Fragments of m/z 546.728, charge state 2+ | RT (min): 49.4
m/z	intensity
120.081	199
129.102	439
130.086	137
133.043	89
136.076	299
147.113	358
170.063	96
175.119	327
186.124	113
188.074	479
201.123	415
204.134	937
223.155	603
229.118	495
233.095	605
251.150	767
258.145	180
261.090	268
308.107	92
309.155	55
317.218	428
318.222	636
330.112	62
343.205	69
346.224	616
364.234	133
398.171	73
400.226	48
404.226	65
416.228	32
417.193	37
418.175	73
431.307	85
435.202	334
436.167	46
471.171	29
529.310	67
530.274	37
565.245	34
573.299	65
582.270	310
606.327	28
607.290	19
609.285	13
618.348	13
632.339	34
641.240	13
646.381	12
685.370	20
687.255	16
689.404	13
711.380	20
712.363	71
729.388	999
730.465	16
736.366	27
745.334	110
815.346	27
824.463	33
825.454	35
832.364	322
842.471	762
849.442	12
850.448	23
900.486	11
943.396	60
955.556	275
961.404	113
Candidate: MESYFC(cam)QK (confident, 99%)
Mods: carbamidomethylation on C6
Molecular formula: C47H69N11O15S2
Explained intensity: 31%
Cleavages seen: 6 of 7
Precursor neutral mass: 1091.441 Da
Order not shown by the fragments: C6-Q7
Peaks accounted for:
120.081: imm F
129.102: y1-H2O
130.086: y1-NH3
133.043: imm C(cam)
136.076: imm Y
147.113: y1
233.095: a2
258.145: y2-NH3
261.090: b2
330.112: b3-H2O
398.171: int SYF
417.193: y3-H2O
418.175: y3-NH3
435.202: y3
436.167: int FC(cam)Q
471.171: int YFC(cam)
565.245: y4-NH3
582.270: y4
745.334: y5
832.364: y6
943.396: y7-H2O
961.404: y7

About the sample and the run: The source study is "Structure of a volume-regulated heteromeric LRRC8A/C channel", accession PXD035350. Organisms in this study: Homo sapiens and Mus musculus. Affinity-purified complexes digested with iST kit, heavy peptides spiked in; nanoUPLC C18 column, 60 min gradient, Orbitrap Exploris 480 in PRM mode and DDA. Digestion of the proteins employed trypsin. Tandem mass spectra were obtained on Orbitrap Exploris 480.